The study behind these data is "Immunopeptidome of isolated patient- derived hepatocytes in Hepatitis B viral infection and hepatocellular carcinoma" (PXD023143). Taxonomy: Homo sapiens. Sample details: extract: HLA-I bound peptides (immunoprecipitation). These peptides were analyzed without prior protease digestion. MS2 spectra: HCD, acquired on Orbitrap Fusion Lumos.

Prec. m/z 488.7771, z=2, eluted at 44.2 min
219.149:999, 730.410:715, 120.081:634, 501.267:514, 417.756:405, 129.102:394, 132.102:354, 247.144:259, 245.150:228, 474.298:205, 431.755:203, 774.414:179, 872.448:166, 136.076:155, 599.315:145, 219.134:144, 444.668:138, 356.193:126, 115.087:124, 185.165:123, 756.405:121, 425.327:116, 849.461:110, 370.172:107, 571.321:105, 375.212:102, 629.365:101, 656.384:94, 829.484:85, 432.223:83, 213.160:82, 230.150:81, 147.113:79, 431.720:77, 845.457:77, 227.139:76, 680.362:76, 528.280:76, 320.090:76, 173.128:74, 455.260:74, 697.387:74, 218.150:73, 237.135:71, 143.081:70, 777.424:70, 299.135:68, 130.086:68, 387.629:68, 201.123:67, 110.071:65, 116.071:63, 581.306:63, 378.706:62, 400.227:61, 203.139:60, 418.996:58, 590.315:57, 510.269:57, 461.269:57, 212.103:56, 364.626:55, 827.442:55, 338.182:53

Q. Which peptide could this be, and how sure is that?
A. FVTKPNSAL
Posterior probability: 0.99

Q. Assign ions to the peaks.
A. a2 219.15; y7 730.41; imm(F) 120.08; y5 501.27; y1 132.10; b2 247.14; b7 774.41; b7-H2O 756.41; internal PNSA 370.17; y6 629.37; y8 829.48; internal TK 230.15; b8 845.46; internal VT-CO 173.13; internal PNS 299.14; internal VT 201.12; b7-H2O^2 378.71; y2 203.14; internal PN 212.10; b8-H2O 827.44

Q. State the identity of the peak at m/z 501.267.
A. It is y5 at m/z 501.267: the last 5 residues (PNSAL), charge 1+.

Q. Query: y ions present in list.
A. y1, y2, y5, y6, y7 and y8.

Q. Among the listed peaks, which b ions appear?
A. b2, b7 and b8.

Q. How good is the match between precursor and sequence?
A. The error is +0.7 ppm, given a calculated m/z of 488.7767.